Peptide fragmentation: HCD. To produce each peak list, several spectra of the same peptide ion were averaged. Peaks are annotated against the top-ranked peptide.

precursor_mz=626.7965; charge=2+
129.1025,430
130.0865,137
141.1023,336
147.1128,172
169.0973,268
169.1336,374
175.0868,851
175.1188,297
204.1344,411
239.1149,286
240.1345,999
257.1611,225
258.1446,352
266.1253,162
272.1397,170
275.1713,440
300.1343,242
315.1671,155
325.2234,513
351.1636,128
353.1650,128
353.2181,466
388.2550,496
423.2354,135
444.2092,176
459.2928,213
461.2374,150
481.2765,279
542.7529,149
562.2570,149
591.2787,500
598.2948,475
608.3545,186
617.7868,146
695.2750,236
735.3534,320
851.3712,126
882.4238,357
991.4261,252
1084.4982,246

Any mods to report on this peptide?
Yes. On the peptide: oxidation on W3.

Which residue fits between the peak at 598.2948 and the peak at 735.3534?
The observed gap, 137.0586, agrees with the residue mass of histidine (H), 137.0589.

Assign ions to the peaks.
m/z 147.1128: y1
m/z 204.1344: y2
m/z 461.2374: y4
m/z 598.2948: y5
m/z 735.3534: y6
m/z 882.4238: y7
m/z 1084.4982: y8
m/z 542.7529: y8²⁺
m/z 591.2787: y9²⁺
m/z 169.0973: b2
m/z 129.1025: y1-H2O
m/z 130.0865: y1-NH3
m/z 315.1671: y3-H2O
m/z 444.2092: y4-NH3
m/z 353.1650: b3-H2O
m/z 141.1023: a2
m/z 617.7868: p-H2O²⁺

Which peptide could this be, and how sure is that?
APW[Oxidation]FHHQEGK [high]

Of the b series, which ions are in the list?
b2.

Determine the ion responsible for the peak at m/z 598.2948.
Ion: y5. m/z: 598.2948. Corresponds to the last 5 residues (HQEGK), charge 1+.

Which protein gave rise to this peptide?
Glycerophosphodiester phosphodiesterase, periplasmic (glpQ, P09394), residues 174 to 183.